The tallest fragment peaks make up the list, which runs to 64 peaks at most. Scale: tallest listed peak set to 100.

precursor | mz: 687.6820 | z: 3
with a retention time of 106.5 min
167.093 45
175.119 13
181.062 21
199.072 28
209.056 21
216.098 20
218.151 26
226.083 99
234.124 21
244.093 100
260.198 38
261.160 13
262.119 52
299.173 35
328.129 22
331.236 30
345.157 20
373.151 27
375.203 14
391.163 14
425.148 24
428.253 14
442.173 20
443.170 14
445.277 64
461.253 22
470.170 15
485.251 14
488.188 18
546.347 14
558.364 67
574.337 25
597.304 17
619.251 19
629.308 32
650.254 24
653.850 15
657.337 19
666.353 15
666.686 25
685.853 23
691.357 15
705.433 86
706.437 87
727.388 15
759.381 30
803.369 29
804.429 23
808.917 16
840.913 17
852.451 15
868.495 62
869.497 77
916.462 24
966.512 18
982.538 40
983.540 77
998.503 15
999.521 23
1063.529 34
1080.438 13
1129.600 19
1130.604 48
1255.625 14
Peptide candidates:
1) M(ox)RDEAIALFH(cam)LFYYAK: uncertain, 40%
2) another sequence or form: uncertain, 60%
Neutral mass: 2060.024 Da
Fragment matches:
218.151 → y2
691.357 → y5
804.429 → y6
998.503 → y7
619.251 → b5
803.369 → b7
916.462 → b8
1063.529 → b9
629.308 → b10^2+
685.853 → b11^2+
759.381 → b12^2+
840.913 → b13^2+
666.353 → precursor-CH4SO^3+
666.686 → precursor-CH4SO^3+ iso1

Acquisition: The sample material stems from Bombyx mori. Protease: trypsin. Acquisition: HCD on Orbitrap Exploris 480.